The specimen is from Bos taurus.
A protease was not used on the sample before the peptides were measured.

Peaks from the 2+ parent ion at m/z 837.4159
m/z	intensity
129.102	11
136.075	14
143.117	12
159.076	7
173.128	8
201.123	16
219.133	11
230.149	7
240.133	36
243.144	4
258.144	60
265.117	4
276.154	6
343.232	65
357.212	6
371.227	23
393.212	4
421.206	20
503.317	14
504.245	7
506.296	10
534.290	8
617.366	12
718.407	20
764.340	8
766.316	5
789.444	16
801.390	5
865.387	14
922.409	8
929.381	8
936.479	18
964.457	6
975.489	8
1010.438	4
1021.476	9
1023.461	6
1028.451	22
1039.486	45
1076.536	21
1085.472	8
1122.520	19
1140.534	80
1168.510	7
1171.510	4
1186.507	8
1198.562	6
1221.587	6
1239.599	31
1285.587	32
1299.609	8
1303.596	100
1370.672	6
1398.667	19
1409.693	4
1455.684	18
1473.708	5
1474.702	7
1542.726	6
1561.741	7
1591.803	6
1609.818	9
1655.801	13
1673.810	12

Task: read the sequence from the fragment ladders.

The 2+ precursor ion, m/z 837.4159, has neutral mass 1672.817 Da.

Starting from water plus a proton (19.018), the y series reads from the C-terminus:
y2 219.133: +200.115 = possibly L/I + S, or T + V
y3 276.154: +57.021 = G
y5 503.317: +227.163 = possibly K + V
y7 718.407: +215.090 = possibly N + T, or Q + S
y8 789.444: +71.037 = A
y9 936.479: +147.035 = M(+15.99)
y10 1039.486: +103.007 = C
y11 1140.534: +101.048 = T
y12 1303.596: +163.062 = Y
y14 1473.708: +170.112 = possibly A + V, or G + L/I
Difference between MH+ and the last y ion: 200.12 = possibly L/I + S, or T + V

b series read N-terminus first; origin at a proton (1.007):
b2 201.123: +200.116 = possibly L/I + S, or T + V
b3 258.144: +57.021 = G
b4 371.227: +113.083 = L/I
b5 534.290: +163.063 = Y
b? 1171.510: +637.220 = residues left unassigned
b? 1299.609: +128.099 = K
b? 1398.667: +99.058 = V
b? 1455.684: +57.017 = G
From the final b ion to the whole peptide (MH+ minus water): 200.13 = possibly L/I + S, or T + V

The steps fix {200.116}GLYTCM[+15.9949]A{215.090}KVG{200.115}, where a mass stands for residues that they leave open. L is written for L/I.

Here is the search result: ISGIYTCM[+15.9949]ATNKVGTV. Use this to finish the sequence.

200.116 Da is IS, whose residues add up to 200.116.
215.090 Da is TN, whose residues add up to 215.091.
200.115 Da is TV, whose residues add up to 200.116.
Peptide mass: 1672.816 Da (calculated).

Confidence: 99%
Assignments: 1303.596 is y12; 1140.534 is y11; 343.232 is a4; 258.144 is b3; 1039.486 is y10; 240.133 is b3-18; 1285.587 is y12-18; 1239.599 is y12-64; 371.227 is b4; 1076.536 is y11-64; 421.206 is SGIY internal; 718.407 is y7; 1122.520 is y11-18; 1398.667 is b13; 1455.684 is b14; 936.479 is y9; 789.444 is y8; 201.123 is b2; 503.317 is y5; 136.075 is immonium Y; 1673.810 is precursor; 219.133 is y2; 506.296 is a5; 1021.476 is y10-18; 534.290 is b5; 1299.609 is b12; 975.489 is y10-64; 173.128 is a2; 1474.702 is y14 isotope; 159.076 is GT internal; 230.149 is a3; 1370.672 is a13; 1542.726 is y15-18; 357.212 is y4-18; 276.154 is y3; 1473.708 is y14; 243.144 is NK internal; 1171.510 is b11; 265.117 is YT internal